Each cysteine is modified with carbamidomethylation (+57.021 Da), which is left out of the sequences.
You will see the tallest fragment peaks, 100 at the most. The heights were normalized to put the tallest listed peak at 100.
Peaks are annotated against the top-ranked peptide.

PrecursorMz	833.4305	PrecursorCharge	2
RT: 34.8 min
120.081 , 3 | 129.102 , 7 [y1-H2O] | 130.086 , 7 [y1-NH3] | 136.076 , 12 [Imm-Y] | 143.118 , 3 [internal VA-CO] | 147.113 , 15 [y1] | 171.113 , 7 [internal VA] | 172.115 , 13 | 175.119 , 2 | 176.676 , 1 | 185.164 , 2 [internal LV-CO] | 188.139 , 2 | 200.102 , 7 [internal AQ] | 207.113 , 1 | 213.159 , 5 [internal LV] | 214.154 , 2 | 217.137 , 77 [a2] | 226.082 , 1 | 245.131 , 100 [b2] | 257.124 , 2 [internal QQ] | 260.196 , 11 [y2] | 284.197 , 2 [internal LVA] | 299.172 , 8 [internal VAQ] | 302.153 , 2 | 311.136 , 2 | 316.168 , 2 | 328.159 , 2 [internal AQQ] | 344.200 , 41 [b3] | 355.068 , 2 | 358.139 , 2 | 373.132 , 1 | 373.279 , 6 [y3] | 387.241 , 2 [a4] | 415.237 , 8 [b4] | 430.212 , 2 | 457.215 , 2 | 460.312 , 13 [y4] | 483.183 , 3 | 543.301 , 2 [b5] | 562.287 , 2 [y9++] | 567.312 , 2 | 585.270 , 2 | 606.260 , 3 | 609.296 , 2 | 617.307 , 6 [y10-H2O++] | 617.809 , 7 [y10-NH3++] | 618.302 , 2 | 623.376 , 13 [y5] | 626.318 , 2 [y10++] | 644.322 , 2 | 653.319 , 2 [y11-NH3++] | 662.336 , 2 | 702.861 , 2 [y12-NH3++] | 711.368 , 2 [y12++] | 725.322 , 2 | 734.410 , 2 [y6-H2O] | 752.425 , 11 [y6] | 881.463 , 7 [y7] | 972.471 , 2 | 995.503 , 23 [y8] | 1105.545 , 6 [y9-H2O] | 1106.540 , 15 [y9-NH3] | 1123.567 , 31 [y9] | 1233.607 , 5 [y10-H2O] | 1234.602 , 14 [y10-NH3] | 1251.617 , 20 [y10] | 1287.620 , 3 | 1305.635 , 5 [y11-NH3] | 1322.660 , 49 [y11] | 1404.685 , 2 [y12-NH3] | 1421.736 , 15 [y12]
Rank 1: MLVAQQNEEYSLIK
Conf.: very high
Not ruled out: none
Calculated monoisotopic mass: 1664.8444 Da; Precursor error: +1.3 ppm; Explained intensity: 90%; Backbone bonds with an ion: 12 of 13; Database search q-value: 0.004; Precursor neutral mass: 1664.846 Da

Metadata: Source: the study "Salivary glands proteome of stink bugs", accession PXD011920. Sample details: material: salivary glands (mature females); extract: soluble protein, trypsin digest. Digestion of the proteins employed trypsin. The measurements were made on Q Exactive Plus.